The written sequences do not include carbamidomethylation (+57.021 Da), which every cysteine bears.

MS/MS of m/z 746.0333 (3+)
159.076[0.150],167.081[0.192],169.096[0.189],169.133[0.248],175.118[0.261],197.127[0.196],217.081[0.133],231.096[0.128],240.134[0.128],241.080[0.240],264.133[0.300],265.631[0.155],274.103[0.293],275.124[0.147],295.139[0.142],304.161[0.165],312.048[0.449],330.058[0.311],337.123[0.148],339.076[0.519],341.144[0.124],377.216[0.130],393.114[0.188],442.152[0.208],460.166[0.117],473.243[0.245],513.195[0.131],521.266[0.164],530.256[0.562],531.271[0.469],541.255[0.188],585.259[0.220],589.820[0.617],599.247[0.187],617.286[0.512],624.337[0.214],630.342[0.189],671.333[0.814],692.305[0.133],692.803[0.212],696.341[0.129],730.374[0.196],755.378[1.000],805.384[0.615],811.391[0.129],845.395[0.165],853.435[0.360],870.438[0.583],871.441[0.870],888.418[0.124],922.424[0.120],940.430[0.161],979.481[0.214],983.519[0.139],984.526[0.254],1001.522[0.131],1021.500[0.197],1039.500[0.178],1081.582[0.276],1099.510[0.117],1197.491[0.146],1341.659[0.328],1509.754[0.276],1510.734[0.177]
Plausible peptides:
  ADTGDAPVPAPAGDQKDVPASEK: 90%
Modified residues: none; Calculated monoisotopic mass: 2235.0655 Da; Bonds covered: 7 of 22; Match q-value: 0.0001; Protein's organism: Rattus norvegicus; Neutral mass: 2235.078 Da; Residues whose order the peaks leave open: A1-D5, P7-V8, P9-A10, P11-D14, Q15-D17, P19-K23
Fragment assignments:
159.076,a2
240.134,internal-APA
274.103,internal-DTG
341.144,internal-GDAP
442.152,b5-H2O
460.166,b5
513.195,b6-H2O
531.271,y5
630.342,y6
671.333,y13²⁺
755.378,y15²⁺
853.435,y17²⁺
983.519,y9-H2O
1001.522,y9
1341.659,y13
1509.754,y15

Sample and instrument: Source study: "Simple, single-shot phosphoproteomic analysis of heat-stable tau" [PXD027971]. Organisms in this study: Macaca mulatta and Rattus norvegicus. The peptides result from digestion with trypsin. Run on Q Exactive.